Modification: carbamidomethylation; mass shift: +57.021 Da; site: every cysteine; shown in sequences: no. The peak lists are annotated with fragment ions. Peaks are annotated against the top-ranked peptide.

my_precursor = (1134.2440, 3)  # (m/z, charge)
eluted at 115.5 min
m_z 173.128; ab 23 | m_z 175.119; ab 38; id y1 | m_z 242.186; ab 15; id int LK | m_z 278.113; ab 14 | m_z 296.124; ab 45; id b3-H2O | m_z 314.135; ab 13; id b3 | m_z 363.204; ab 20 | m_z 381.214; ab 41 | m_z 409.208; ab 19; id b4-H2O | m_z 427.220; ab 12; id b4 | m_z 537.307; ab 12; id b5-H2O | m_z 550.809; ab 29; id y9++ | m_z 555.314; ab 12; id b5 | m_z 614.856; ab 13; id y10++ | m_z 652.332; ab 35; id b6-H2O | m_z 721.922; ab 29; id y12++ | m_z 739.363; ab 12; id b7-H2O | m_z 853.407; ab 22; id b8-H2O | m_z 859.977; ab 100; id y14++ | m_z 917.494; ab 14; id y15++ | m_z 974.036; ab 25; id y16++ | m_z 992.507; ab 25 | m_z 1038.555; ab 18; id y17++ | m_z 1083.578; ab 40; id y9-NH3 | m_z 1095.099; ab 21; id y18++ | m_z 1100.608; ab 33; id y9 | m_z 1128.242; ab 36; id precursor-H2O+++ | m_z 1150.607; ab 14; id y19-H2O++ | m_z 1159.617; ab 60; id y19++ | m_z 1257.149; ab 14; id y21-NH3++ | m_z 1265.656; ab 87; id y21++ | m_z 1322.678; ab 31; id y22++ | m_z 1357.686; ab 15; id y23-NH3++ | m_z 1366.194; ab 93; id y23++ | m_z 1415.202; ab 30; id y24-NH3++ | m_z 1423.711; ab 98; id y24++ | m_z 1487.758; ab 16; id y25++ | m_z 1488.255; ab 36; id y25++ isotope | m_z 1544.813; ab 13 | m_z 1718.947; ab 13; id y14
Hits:
  EPSLKN[Deamidated]SNPDEIEIDFETLKPSTLRELER 99%
Chemical formula: C147H238N38O54; Explained intensity: 89%; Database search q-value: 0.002; Protein match: Bromodomain-containing protein 4 (BRD4, O60885); Protein's organism: Homo sapiens; Precursor neutral mass: 3399.710 Da

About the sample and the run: Sample from Homo sapiens. Sample conditions: strain: HEK293T; material: Myc-BRD4 immunoprecipitate gel band; genotype: overexpression of Myc-BRD4. Cleavage enzyme: trypsin. Instrument and fragmentation method: Orbitrap Fusion Lumos, HCD.